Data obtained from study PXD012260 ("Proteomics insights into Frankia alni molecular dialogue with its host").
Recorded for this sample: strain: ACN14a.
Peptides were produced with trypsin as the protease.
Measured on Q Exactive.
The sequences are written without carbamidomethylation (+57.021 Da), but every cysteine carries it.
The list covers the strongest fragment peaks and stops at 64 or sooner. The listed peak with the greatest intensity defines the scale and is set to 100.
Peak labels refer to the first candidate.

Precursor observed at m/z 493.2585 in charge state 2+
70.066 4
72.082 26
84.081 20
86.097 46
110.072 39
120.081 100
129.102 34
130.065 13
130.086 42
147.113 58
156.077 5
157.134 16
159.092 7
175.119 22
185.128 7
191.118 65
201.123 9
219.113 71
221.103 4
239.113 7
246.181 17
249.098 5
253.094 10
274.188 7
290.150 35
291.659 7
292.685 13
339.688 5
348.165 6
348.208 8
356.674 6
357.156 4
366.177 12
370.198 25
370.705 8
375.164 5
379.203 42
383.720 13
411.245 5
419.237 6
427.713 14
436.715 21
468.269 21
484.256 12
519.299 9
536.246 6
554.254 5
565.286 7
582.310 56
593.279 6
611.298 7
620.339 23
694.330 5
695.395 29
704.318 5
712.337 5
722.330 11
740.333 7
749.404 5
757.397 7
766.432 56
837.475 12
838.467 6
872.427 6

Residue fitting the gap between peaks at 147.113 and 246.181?
Gap of 99.068 observed, consistent with residue mass 99.068 for valine (V).

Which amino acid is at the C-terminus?
K, lysine.

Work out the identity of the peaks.
147.113	y1 +K
246.181	y2 +V
519.299	y4 +SW
620.339	y5 +T
757.397	y6 +H
379.203	y6++
872.427	y7 +D
436.715	y7++
366.177	b3 +LDH
554.254	b5 +TS
740.333	b6 +W
129.102	y1-H2O
130.086	y1-NH3
370.198	y6-H2O++
427.713	y7-H2O++
348.165	b3-H2O
536.246	b5-H2O
722.330	b6-H2O
201.123	a2
712.337	a6
484.256	p-H2O++
357.156	TSW-H2O internal
375.164	TSW internal
72.082	V immonium
84.081	K-NH3 immonium
86.097	L/I immonium
110.072	H immonium
159.092	W immonium

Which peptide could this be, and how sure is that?
LDHTSWVK - confident

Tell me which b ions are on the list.
b3, b5 and b6.

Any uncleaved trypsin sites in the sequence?
It has none.

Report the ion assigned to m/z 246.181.
The identity of the m/z 246.181 peak is y2: the last 2 residues (VK), charge 1+.